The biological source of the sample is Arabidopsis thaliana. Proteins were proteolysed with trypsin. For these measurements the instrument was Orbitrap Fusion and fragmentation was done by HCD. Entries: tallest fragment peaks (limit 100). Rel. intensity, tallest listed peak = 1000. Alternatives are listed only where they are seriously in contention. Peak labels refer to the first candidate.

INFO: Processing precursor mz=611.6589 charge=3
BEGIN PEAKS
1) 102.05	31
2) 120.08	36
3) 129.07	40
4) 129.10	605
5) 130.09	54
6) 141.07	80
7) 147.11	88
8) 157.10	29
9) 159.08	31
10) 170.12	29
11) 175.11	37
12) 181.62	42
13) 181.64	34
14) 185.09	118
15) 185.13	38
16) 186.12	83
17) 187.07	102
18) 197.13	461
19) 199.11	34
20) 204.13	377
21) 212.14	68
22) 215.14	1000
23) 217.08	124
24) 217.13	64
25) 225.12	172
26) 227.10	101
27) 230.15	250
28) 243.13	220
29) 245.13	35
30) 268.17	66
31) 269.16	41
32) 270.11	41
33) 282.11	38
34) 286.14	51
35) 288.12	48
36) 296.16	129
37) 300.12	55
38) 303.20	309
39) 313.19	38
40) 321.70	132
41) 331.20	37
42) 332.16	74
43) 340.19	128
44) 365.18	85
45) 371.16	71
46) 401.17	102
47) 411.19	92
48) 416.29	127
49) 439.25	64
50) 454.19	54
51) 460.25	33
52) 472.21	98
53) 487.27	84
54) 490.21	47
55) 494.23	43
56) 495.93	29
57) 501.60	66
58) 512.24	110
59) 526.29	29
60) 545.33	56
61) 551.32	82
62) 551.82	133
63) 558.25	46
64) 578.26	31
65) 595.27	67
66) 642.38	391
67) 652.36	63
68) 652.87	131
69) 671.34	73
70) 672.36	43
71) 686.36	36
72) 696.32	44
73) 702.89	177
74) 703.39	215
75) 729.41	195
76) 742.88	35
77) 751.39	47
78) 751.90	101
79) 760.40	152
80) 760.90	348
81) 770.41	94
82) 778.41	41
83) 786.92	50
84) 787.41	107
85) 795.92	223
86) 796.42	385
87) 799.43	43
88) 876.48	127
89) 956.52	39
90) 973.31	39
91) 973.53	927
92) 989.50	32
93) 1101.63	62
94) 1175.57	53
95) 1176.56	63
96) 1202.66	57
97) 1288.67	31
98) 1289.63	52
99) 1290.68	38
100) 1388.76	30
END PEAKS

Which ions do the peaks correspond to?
{"y1 +K": 147.11, "y2 +G": 204.13, "y3 +V": 303.20, "y4 +I": 416.29, "y5 +E": 545.33, "y6 +P": 642.38, "y6^2": 321.70, "y7 +S": 729.41, "y8 +F": 876.48, "y9 +P": 973.53, "y9^2": 487.27, "y10 +K": 1101.63, "y10^2": 551.32, "y12^2 +TT": 652.36, "y13^2 +T": 702.89, "y14^2 +D": 760.40, "y15^2 +A": 795.92, "b2 +EL": 243.13, "y1-H2O": 129.10, "y1-NH3": 130.09, "y2-H2O": 186.12, "y14-H2O^2": 751.39, "y15-H2O^2": 786.92, "y15-NH3^2": 787.41, "b2-H2O": 225.12, "b3-H2O": 296.16, "b4-H2O": 411.19, "b5-H2O": 512.24, "a1": 102.05, "a2": 215.14, "internal VG": 157.10, "internal AD-CO": 159.08, "internal SP": 185.09, "internal LA": 185.13, "internal AD": 187.07, "internal PE-CO": 199.11, "internal TK-H2O": 212.14, "internal DT": 217.08, "internal PF-CO": 217.13, "internal PE": 227.10, "internal TK": 230.15, "internal PF": 245.13, "internal ADT-H2O": 270.11, "internal ADT": 288.12, "internal TTK-H2O": 313.19, "internal TTK": 331.20, "internal PFS": 332.16, "internal PEI": 340.19, "internal PEIV": 439.25, "internal KPFS": 460.25, "internal PFSPE": 558.25, "internal PFSPEI": 671.34, "imm(F)": 120.08, "y13^2+i": 703.39, "y15^2+i": 796.42}

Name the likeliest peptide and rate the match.
ELADTTTKPFSPEIVGK
Confidence in the match: very strong, 99%

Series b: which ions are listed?
b2.

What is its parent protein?
Carbamoyl phosphate synthase arginine-specific large chain, chloroplastic (CARB, Q42601), residues 78 to 94 (other genes whose proteins hold it: 2).